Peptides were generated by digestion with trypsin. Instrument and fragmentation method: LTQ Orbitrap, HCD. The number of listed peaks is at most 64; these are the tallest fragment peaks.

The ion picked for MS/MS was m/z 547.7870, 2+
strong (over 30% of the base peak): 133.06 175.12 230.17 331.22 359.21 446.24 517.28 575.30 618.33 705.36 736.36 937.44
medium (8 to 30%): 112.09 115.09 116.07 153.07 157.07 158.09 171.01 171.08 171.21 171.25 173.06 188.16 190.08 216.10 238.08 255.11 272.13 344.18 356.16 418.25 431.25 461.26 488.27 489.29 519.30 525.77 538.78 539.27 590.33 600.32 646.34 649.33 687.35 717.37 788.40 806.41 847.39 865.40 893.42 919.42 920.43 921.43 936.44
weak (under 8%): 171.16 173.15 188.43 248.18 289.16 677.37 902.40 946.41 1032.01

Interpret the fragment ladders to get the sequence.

A neutral mass of 1093.559 Da follows from the precursor at m/z 547.7870 with charge 2+.

y series, C-terminal end first, starting from the mass of water plus a proton (19.018):
y1 175.12: +156.10 = R
y2 289.16: +114.04 = N
y 649.33: +360.17 = an open gap
y 736.36: +87.03 = S
Step from the final y ion to the whole peptide (MH+): 358.21 = E with the terminal +229.16

b ladder from the N-terminus, baseline proton = 1.007:
b1 359.21: +358.20 = E with the terminal +229.16
b2 446.24: +87.03 = S
b3 517.28: +71.04 = A
b4 618.33: +101.05 = T
b5 705.36: +87.03 = S
b6 806.41: +101.05 = T
From the last b ion up to MH+ less water: 270.15 = a gap (could be N + R, in either order)

Answer: the peptide is (tmt)-ESATSTNR, with calculated mass 1093.557 Da.

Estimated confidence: 99%
Fragment matches: 112.09 [immonium R-NH3], 158.09 [y1-NH3+], 175.12 [y1+], 216.10 [internal-TN], 230.17 [whole tag], 272.13 [y2-NH3+], 289.16 [y2+], 331.22 [a1+], 359.21 [b1+], 418.25 [a2+], 446.24 [b2+], 489.29 [a3+], 517.28 [b3+], 538.78 [parent-H2O++], 539.27 [parent-NH3++], 590.33 [a4+], 600.32 [b4-H2O+], 618.33 [b4+], 649.33 [y6+], 677.37 [a5+], 687.35 [b5-H2O+], 705.36 [b5+], 736.36 [y7+], 788.40 [b6-H2O+], 806.41 [b6+]